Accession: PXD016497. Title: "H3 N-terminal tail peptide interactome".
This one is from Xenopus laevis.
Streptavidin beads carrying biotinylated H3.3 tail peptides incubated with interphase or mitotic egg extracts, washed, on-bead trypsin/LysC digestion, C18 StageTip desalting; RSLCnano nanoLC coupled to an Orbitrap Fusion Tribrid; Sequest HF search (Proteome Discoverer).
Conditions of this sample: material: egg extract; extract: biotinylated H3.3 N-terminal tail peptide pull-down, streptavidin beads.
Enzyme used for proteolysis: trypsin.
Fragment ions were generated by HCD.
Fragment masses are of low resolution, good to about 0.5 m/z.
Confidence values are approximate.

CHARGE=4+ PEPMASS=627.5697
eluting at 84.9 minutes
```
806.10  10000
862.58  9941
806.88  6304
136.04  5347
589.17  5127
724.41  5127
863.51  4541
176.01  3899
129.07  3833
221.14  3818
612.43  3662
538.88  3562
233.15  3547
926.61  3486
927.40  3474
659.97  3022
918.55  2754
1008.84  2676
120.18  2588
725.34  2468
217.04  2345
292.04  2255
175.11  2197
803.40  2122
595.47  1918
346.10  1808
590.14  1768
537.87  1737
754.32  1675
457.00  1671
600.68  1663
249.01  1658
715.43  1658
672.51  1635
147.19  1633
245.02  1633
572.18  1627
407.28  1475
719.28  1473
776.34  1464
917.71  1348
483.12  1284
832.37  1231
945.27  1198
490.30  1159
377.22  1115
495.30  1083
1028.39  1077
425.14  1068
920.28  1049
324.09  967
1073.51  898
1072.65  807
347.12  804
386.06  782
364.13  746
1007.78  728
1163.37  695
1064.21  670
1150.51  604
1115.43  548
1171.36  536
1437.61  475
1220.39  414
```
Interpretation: FTDEYQLYEELGKGAFSVVRR (leaning, 65%); else FTDEYQLYEEIGKGAFSVVRR (doubtful, 30%)
These differ only by I and L, which have the same mass.
Observed mass: 2506.250 Da
Peak labels (top candidate): imm. F (120.18), imm. Y (136.04), y1 (175.11), a2 (221.14), b2 (249.01), b3-18 (346.10), b3 (364.13), y14^3 (537.87), y10^2 (538.88), y11^2 (595.47), b10^2 or y12^2 (659.97), y17^3 (672.51), y13-18^2 or y18^3 (715.43), y13^2 (724.41), y14^2 (806.10), y15^2 (862.58), y16-18^2 (917.71), y16^2 (926.61), y18^2 (1072.65)